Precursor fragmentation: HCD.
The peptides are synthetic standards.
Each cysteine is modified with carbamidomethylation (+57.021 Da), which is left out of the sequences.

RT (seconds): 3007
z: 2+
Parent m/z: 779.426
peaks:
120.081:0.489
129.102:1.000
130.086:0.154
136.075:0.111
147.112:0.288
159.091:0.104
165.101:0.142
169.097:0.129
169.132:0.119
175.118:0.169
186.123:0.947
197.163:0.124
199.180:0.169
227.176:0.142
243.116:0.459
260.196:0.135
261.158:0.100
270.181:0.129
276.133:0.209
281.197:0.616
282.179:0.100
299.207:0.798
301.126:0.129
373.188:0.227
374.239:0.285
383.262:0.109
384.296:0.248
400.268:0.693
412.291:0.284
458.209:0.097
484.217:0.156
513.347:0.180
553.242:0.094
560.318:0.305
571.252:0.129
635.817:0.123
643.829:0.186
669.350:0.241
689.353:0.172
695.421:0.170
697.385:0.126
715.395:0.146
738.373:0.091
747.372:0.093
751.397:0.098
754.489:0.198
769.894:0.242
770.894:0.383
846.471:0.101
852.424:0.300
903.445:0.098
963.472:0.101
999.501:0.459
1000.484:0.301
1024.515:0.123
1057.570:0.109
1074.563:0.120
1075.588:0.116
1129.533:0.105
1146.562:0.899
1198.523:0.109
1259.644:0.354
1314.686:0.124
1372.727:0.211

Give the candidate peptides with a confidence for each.
GKLIFFYEWNIK, secure, 99%

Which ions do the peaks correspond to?
F immonium = 120.081, y1-H2O = 129.102, y1-NH3 = 130.086, Y immonium = 136.075, y1 = 147.112, W immonium = 159.091, b2-NH3 = 169.097, b2 = 186.123, int. LI-CO = 199.180, int. LI = 227.176, y2 = 260.196, int. IF = 261.158, b3-H2O = 281.197, b3-NH3 = 282.179, b3 = 299.207, int. WN = 301.126, y3 = 374.239, a4 = 384.296, b4 = 412.291, int. FFY = 458.209, y4 = 560.318, y6 = 852.424, y8-NH3 = 1129.533, y8 = 1146.562, y9 = 1259.644, y10 = 1372.727

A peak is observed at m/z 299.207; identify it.
Assignment for m/z 299.207: b3, i.e. the first 3 residues (GKL), charge 1+.